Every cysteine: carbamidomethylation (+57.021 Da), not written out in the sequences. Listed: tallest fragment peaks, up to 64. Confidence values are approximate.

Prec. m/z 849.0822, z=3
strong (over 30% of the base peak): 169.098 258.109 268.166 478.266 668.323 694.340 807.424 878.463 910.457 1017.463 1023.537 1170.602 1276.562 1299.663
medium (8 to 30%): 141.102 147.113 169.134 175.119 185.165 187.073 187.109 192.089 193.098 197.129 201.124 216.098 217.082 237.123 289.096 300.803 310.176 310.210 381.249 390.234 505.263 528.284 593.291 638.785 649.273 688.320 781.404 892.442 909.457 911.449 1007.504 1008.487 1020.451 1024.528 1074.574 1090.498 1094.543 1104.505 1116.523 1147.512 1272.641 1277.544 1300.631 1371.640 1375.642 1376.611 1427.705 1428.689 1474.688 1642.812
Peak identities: 147.113 = y1 +K, 310.176 = y2 +Y, 478.266 = y4 +PA, 593.291 = y5 +D, 694.340 = y6 +T, 807.424 = y7 +L, 878.463 = y8 +A, 1007.504 = y9 +E, 1094.543 = y10 +S, 1371.640 = y13 +GGY, 187.109 = b2 +SV, 169.098 = b2-H2O, 258.109 = internal AGE
Likeliest peptide: SVAGEVVFNTGLGGYSEALTDPAYK
ID confidence: very strong
Formula: C114H173N27O39
Error: -5.4 ppm
Explained intensity: 30%
From protein: Carbamoyl-phosphate synthase [ammonia], mitochondrial (Cps1, P07756)
Location: 66-90
Protein's organism: Rattus norvegicus

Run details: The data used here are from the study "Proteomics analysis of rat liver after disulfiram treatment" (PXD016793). Origin (species): Rattus norvegicus. Conditions of this sample: strain: Sprague-Dawley; material: liver; treatment: none (standard diet alone); dose: 0 mg/kg body weight; medium: standard diet; time: 12 weeks. Cleaved with trypsin. For these measurements the instrument was Q Exactive and fragmentation was done by HCD.